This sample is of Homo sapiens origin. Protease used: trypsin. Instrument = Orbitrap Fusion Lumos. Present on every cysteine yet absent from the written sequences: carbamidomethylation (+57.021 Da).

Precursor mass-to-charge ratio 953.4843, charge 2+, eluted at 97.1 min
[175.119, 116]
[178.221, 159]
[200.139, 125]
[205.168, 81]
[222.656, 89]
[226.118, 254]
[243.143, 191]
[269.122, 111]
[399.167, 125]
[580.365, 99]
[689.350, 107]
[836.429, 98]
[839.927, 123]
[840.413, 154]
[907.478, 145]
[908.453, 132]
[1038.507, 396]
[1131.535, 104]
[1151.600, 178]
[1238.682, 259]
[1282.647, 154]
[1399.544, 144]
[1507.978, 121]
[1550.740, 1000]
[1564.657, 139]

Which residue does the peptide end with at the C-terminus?
R = arginine.

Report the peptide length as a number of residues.
Its length is 17 residues.

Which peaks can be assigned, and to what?
* 175.119 = y1+
* 689.350 = y6+
* 836.429 = y7+
* 907.478 = y8+
* 1038.507 = y9+
* 1151.600 = y10+
* 1282.647 = y11+
* 1550.740 = y14+
* 839.927 = y15++
* 200.139 = a2+

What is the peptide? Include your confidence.
  INKPGNMIMAFSNLAER (prob. 99%)

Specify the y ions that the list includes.
y1, y6, y7, y8, y9, y10, y11, y14 and y15.

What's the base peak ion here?
Ion y14+ is the peak at m/z 1550.740: the last 14 residues (PGNMIMAFSNLAER), charge 1+.